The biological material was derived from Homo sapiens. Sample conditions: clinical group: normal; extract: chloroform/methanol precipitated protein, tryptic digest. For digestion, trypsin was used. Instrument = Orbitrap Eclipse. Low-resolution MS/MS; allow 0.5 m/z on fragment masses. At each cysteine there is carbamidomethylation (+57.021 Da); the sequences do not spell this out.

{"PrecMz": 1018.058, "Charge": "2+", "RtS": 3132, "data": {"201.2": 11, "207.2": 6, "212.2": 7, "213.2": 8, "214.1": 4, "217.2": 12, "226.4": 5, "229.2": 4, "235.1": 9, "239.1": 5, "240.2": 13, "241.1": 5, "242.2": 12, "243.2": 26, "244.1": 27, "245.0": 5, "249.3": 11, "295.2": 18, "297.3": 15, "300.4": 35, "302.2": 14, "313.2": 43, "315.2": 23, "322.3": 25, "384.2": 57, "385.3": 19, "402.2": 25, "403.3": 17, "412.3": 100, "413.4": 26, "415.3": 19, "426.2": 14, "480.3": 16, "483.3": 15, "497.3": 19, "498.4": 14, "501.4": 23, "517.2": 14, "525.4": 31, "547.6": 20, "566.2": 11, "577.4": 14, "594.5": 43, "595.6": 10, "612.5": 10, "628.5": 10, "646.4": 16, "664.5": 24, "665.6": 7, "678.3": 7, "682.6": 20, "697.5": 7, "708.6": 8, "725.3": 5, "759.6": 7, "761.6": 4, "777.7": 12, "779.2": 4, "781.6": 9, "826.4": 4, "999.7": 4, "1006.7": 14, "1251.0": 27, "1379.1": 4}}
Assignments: 664.5 [y5] | 1006.7 [y8] | 412.3 [b4] | 517.2 [y4-H2O] | 646.4 [y5-H2O] | 759.6 [y6-H2O] | 678.3 [b6-H2O] | 826.4 [b7-NH3] | 384.2 [a4] | 413.4 [b4 iso1] | 665.6 [y5 iso1]
Putative peptide: GKLLM[+15.9949]HFSVKTLEIQM[+15.9949]K (confidence 0.90)
Elemental formula: C91H155N23O25S2
Calculated mass: 2034.1006 Da
From protein: Leucine-rich repeat transmembrane protein CCDC168 (CCDC168, Q8NDH2)
Protein positions: 6547-6563
Species: Homo sapiens
Precursor neutral mass: 2034.101 Da
Residues whose order the peaks leave open: G1-L4, M5-V9, K10-L12, E13-K17